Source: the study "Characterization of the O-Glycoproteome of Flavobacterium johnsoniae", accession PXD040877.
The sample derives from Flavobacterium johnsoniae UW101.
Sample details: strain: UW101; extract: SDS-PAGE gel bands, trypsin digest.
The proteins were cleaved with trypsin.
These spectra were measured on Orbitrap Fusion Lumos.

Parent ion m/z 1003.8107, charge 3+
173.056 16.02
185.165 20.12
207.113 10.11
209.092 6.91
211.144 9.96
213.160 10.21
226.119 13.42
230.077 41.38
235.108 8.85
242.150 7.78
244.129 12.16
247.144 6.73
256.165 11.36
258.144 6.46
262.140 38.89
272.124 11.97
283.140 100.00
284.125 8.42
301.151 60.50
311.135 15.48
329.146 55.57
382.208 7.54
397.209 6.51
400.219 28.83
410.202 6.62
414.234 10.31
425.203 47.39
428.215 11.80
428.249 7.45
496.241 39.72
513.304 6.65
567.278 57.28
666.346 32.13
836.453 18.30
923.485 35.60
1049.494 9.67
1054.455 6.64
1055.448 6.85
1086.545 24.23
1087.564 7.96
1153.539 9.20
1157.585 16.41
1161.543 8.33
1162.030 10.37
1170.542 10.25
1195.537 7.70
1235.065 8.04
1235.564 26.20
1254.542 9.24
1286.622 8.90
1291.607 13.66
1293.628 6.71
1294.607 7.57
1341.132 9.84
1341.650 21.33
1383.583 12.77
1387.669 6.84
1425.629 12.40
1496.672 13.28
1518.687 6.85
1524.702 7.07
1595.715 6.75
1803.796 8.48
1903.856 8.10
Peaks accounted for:
* 262.140 = y2
* 425.203 = y3
* 496.241 = y4
* 567.278 = y5
* 666.346 = y6
* 836.453 = y8
* 923.485 = y9
* 1086.545 = y10
* 1157.585 = y11
* 1286.622 = y12
* 1387.669 = y13
* 1170.542 = y20++
* 1235.065 = y21++
* 1291.607 = y22++
* 1341.132 = y23++
* 173.056 = b2
* 230.077 = b3
* 329.146 = b4
* 428.215 = b5
* 244.129 = y2-H2O
* 1161.543 = y20-H2O++
* 1162.030 = y20-NH3++
* 311.135 = b4-H2O
* 410.202 = b5-H2O
* 301.151 = a4
* 400.219 = a5
* 185.165 = int. VL-CO
* 207.113 = int. AY-CO
* 213.160 = int. VL
* 235.108 = int. AY
* 242.150 = int. VAA
* 256.165 = int. GVV
* 258.144 = int. SGL
* 272.124 = int. DGV
Proposed peptide: GDGVVLEQDFYRNETEAYSGLVAAYDK
How sure: 99%
Alternative assignments: none
Modifications: none
Chemical formula: C133H197N33O47
Theoretical neutral mass: 3008.4040 Da
Bonds covered: 17 of 26
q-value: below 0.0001
From protein: RagB/SusD domain protein (Fjoh_1561, A5FJL9)
Protein positions: 32-58
Protein's organism: Flavobacterium johnsoniae
Precursor neutral mass: 3008.410 Da
Order not shown by the fragments: G1-D2, Q8-E14, G20-L21, D26-K27